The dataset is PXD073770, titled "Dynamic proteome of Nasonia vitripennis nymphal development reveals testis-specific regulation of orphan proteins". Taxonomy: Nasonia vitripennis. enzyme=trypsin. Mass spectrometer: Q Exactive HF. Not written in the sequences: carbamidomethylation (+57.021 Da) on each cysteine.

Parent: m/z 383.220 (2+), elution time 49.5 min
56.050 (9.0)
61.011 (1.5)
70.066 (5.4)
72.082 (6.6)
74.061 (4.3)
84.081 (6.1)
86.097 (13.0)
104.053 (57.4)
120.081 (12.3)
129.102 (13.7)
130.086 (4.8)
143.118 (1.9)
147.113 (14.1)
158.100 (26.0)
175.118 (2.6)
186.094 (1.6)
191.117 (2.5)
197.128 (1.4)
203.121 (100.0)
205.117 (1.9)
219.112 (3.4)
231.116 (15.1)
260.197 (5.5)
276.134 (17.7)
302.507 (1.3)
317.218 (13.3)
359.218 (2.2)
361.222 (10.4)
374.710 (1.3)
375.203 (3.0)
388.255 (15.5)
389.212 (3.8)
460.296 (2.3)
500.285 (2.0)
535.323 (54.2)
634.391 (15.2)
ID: MVFAGLK
Certainty: 99%
Modified residues: none | Molecular formula: C36H60N8O8S | Protein: Cytochrome c domain-containing protein (100118315, A0A7M7GB81) | Organism: Nasonia vitripennis | Observed mass: 764.425 Da | Order not fixed by the main ion series: none
Marked peaks: 203.12 is a(2); 104.05 is immonium M; 535.32 is y(5); 276.13 is int. FAG; 388.26 is y(4); 634.39 is y(6); 231.12 is b(2); 147.11 is y(1); 129.10 is y(1)-H2O; 317.22 is y(3); 86.10 is immonium L/I; 120.08 is immonium F; 72.08 is immonium V; 84.08 is immonium K-NH3; 260.20 is y(2); 130.09 is y(1)-NH3; 219.11 is int. FA; 375.20 is int. VFAG; 191.12 is int. FA-CO; 374.71 is precursor-NH3(2+)